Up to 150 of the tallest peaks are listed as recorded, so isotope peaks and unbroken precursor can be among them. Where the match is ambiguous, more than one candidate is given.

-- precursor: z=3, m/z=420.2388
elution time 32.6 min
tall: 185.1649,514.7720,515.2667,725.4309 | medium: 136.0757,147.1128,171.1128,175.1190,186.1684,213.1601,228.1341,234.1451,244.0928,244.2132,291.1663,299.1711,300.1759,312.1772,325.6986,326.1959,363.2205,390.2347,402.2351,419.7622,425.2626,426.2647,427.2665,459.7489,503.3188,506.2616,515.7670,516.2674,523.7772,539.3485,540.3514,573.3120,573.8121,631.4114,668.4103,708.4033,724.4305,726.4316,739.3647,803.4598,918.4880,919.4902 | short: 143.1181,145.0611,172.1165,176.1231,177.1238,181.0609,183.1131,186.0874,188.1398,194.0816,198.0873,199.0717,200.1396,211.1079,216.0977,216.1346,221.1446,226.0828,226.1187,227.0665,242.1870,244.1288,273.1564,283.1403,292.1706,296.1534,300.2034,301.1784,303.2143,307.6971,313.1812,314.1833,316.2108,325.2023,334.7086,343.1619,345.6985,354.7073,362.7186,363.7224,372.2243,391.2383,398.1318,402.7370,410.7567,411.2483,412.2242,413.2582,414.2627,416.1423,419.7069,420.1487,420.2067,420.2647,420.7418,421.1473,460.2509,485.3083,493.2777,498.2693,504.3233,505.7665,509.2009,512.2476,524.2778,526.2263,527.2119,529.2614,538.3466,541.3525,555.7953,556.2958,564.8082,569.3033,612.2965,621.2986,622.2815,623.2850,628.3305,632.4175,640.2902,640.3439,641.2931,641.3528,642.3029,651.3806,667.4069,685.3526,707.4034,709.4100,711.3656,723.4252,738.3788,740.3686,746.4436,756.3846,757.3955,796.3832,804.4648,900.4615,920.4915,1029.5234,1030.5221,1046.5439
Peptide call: LVQDGDKLVGSK
Confidence: 0.99
PTMs: none | Calculated monoisotopic mass: 1257.6929 Da | Mass error: +1.4 ppm | Backbone bonds with an ion: 11 of 11 | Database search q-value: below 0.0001 | From protein: PPi-type phosphoenolpyruvate carboxykinase 1 (PEPCK1, C4LY96) | Taxon: Entamoeba histolytica | Precursor neutral mass: 1257.695 Da | Stretches of unproven order: none
Peak identities:
145.06: GS internal
147.11: y1
185.16: a2
186.17: a2 M+1
200.14: VQ-CO internal
213.16: b2
216.10: QD-CO internal
216.13: y2-H2O
228.13: VQ internal
234.15: y2
242.19: KL internal
244.09: QD internal
244.13: DK internal
273.16: y3-H2O
291.17: y3
292.17: y3 M+1
307.70: y6-NH3++
316.21: y6++
343.16: VQD internal
372.22: y4-H2O
390.23: y4
391.24: y4 M+1
402.24: y8++
402.74: y8++ M+1
416.14: QDGD internal
459.75: y9++
460.25: y9++ M+1
485.31: y5-H2O
503.32: y5
504.32: y5 M+1
514.77: y10-H2O++
515.27: y10-NH3++
515.77: y10-NH3++ M+1
516.27: y10-NH3++ M+2
523.78: y10++
524.28: y10++ M+1
573.31: y11++
573.81: y11++ M+1
631.41: y6
632.42: y6 M+1
738.38: b7-H2O
739.36: b7-NH3
740.37: b7-NH3 M+1
746.44: y7
756.38: b7
803.46: y8
804.46: y8 M+1
918.49: y9
919.49: y9 M+1
920.49: y9 M+2
1029.52: y10-NH3
1030.52: y10-NH3 M+1
1046.54: y10
Apparently also in the isolation window: LGQLIHR/2 at m/z 418.76, with b2 171.11, y1 175.12, b3 299.17, y2 312.18, y3 425.26, y4 538.35, y6 723.43

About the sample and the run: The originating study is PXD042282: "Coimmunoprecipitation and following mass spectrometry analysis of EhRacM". The sample is from Entamoeba histolytica HM-1:IMSS. The digestion used trypsin. Run on Orbitrap Fusion Lumos.